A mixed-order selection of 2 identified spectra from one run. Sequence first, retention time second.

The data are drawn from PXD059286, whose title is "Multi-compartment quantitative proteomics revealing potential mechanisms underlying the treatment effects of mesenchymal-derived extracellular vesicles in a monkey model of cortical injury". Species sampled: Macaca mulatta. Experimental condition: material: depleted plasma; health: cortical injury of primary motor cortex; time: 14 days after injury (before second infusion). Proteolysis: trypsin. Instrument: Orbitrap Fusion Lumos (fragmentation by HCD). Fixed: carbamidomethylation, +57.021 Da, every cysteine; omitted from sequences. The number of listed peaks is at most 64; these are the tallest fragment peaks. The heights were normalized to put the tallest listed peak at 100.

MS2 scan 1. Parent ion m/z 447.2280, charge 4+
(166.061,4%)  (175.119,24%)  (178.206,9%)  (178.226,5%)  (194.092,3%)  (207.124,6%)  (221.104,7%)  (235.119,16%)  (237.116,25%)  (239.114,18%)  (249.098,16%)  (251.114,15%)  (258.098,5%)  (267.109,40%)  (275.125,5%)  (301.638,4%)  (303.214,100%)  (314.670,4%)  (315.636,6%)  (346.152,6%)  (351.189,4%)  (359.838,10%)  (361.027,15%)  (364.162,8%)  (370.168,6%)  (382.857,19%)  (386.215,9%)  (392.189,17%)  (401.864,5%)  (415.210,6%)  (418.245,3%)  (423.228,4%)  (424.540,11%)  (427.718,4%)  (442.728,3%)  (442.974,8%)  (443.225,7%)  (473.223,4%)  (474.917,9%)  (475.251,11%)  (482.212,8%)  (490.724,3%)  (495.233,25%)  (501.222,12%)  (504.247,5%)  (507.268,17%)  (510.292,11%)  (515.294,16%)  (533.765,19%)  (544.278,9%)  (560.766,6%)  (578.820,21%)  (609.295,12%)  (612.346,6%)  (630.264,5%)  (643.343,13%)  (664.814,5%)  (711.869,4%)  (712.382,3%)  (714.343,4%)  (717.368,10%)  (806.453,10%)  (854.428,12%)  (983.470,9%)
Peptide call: HEPHEHGRPPPPDKR
Match confidence: confident
Peak identities:
(166.061,4%)[?]  (175.119,24%)[y1]  (178.206,9%)[?]  (178.226,5%)[?]  (194.092,3%)[?]  (207.124,6%)[int PH-CO]  (221.104,7%)[?]  (235.119,16%)[int PH]  (237.116,25%)[?]  (239.114,18%)[a2]  (249.098,16%)[b2-H2O]  (251.114,15%)[b4^2+]  (258.098,5%)[?]  (267.109,40%)[b2]  (275.125,5%)[?]  (301.638,4%)[?]  (303.214,100%)[y2]  (314.670,4%)[?]  (315.636,6%)[b5^2+]  (346.152,6%)[b3-H2O]  (351.189,4%)[int HGR]  (359.838,10%)[b9^3+]  (361.027,15%)[?]  (364.162,8%)[b3]  (370.168,6%)[?]  (382.857,19%)[?]  (386.215,9%)[y10^3+]  (392.189,17%)[b10^3+]  (401.864,5%)[?]  (415.210,6%)[?]  (418.245,3%)[y3]  (423.228,4%)[?]  (424.540,11%)[b11^3+]  (427.718,4%)[?]  (442.728,3%)[parent-H2O^4+]  (442.974,8%)[parent-NH3^4+]  (443.225,7%)[parent-NH3^4+ 13C]  (473.223,4%)[a4]  (474.917,9%)[y12^3+]  (475.251,11%)[y12^3+ 13C]  (482.212,8%)[b8-NH3^2+]  (490.724,3%)[b8^2+]  (495.233,25%)[b13^3+]  (501.222,12%)[b4]  (504.247,5%)[int PPPPD]  (507.268,17%)[y13^3+]  (510.292,11%)[y9^2+]  (515.294,16%)[y4]  (533.765,19%)[?]  (544.278,9%)[?]  (560.766,6%)[?]  (578.820,21%)[y10^2+]  (609.295,12%)[?]  (612.346,6%)[y5]  (630.264,5%)[b5]  (643.343,13%)[y11^2+]  (664.814,5%)[?]  (711.869,4%)[y12^2+]  (712.382,3%)[?]  (714.343,4%)[int PHEHGR]  (717.368,10%)[?]  (806.453,10%)[y7]  (854.428,12%)[?]  (983.470,9%)[?]
RT: 18.2 min

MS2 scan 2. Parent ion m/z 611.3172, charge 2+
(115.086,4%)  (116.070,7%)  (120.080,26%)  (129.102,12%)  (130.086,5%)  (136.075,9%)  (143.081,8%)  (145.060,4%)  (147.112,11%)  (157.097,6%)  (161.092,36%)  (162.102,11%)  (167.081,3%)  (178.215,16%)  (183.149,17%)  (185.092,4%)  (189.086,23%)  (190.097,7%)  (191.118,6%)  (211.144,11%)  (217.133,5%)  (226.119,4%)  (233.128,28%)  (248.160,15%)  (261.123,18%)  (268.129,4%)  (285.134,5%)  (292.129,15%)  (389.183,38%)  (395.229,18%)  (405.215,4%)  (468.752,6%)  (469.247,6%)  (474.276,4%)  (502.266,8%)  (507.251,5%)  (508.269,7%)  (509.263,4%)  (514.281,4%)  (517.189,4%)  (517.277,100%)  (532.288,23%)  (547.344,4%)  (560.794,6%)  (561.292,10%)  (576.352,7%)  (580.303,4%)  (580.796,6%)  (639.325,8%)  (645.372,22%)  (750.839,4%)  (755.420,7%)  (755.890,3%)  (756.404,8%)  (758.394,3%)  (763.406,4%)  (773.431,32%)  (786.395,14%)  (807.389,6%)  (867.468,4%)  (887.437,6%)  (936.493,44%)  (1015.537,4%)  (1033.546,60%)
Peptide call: TSPYQIHFTK
Match confidence: confident
Peak identities:
(115.086,4%)[?]  (116.070,7%)[?]  (120.080,26%)[F immonium]  (129.102,12%)[y1-H2O]  (130.086,5%)[y1-NH3]  (136.075,9%)[Y immonium]  (143.081,8%)[?]  (145.060,4%)[?]  (147.112,11%)[y1]  (157.097,6%)[int SP-CO]  (161.092,36%)[a2]  (162.102,11%)[?]  (167.081,3%)[int SP-H2O]  (178.215,16%)[?]  (183.149,17%)[?]  (185.092,4%)[int SP]  (189.086,23%)[b2]  (190.097,7%)[?]  (191.118,6%)[?]  (211.144,11%)[?]  (217.133,5%)[?]  (226.119,4%)[?]  (233.128,28%)[int PY-CO]  (248.160,15%)[y2]  (261.123,18%)[int PY]  (268.129,4%)[b3-H2O]  (285.134,5%)[int HF]  (292.129,15%)[int YQ]  (389.183,38%)[int PYQ]  (395.229,18%)[y3]  (405.215,4%)[int YQI]  (468.752,6%)[y7^2+]  (469.247,6%)[?]  (474.276,4%)[?]  (502.266,8%)[int PYQI]  (507.251,5%)[?]  (508.269,7%)[y8-H2O^2+]  (509.263,4%)[?]  (514.281,4%)[y4-H2O]  (517.189,4%)[?]  (517.277,100%)[y8^2+]  (532.288,23%)[y4]  (547.344,4%)[?]  (560.794,6%)[y9^2+]  (561.292,10%)[?]  (576.352,7%)[?]  (580.303,4%)[?]  (580.796,6%)[?]  (639.325,8%)[int PYQIH]  (645.372,22%)[y5]  (750.839,4%)[?]  (755.420,7%)[y6-H2O]  (755.890,3%)[?]  (756.404,8%)[y6-NH3]  (758.394,3%)[?]  (763.406,4%)[?]  (773.431,32%)[y6]  (786.395,14%)[int PYQIHF]  (807.389,6%)[?]  (867.468,4%)[?]  (887.437,6%)[?]  (936.493,44%)[y7]  (1015.537,4%)[y8-H2O]  (1033.546,60%)[y8]
RT: 100.0 min